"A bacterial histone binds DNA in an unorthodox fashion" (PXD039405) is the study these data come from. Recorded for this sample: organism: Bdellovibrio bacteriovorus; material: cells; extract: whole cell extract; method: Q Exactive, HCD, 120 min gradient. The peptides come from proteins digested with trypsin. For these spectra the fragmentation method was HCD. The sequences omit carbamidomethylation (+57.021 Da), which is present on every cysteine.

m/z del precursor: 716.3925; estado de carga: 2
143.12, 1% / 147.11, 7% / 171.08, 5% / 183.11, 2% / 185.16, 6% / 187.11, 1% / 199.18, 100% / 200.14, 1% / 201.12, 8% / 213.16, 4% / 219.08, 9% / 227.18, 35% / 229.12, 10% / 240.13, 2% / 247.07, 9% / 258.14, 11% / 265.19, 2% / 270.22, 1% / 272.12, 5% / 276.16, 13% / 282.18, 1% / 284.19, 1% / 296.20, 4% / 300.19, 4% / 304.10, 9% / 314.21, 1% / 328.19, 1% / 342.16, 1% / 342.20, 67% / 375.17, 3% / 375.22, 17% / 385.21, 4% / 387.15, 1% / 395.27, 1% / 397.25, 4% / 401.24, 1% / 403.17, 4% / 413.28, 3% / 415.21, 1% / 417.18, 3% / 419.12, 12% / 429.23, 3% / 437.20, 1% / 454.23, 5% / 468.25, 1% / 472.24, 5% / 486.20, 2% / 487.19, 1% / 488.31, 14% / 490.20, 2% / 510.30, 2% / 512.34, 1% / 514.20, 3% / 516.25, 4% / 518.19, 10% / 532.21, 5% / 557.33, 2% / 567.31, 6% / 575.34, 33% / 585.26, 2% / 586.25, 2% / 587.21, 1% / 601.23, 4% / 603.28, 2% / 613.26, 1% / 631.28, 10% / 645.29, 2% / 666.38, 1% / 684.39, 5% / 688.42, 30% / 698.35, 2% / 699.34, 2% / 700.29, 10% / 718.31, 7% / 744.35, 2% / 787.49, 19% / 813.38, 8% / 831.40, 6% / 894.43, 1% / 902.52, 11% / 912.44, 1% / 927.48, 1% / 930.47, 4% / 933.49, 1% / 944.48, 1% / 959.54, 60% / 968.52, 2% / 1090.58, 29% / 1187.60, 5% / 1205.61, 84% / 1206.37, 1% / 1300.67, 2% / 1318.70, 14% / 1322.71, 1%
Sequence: ILDMGDVLSLVEK
Probability correct: 99%
Other contenders: none in contention
Modifications: none
Molecular formula: C63H110N14O21S
Calculated monoisotopic mass: 1430.7691 Da
Precursor mass error: +1.0 ppm
Bonds covered: 12 of 12
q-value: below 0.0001
Protein: Signal recognition particle protein (srp54, Q6ML93)
Position in protein: 300-312
Taxon: Bdellovibrio bacteriovorus
What each peak is:
mz,ion
147.11,y_1
276.16,y_2
375.22,y_3
488.31,y_4
575.34,y_5
688.42,y_6
787.49,y_7
902.52,y_8
959.54,y_9
1090.58,y_10
1205.61,y_11
1318.70,y_12
227.18,b_2
342.20,b_3
645.29,b_6
744.35,b_7
944.48,b_9
258.14,y_2-H2O
557.33,y_5-H2O
1187.60,y_11-H2O
1300.67,y_12-H2O
199.18,a_2
314.21,a_3
183.11,int. LS-H2O
185.16,int. VL-CO
201.12,int. LS
213.16,int. VL
219.08,int. DM-CO
229.12,int. LD
247.07,int. DM
272.12,int. GDV
282.18,int. VLS-H2O
300.19,int. VLS
304.10,int. DMG
328.19,int. DVL
385.21,int. GDVL
403.17,int. MGDV
413.28,int. VLSL
417.18,int. LDMG
419.12,int. DMGD
429.23,int. SLVE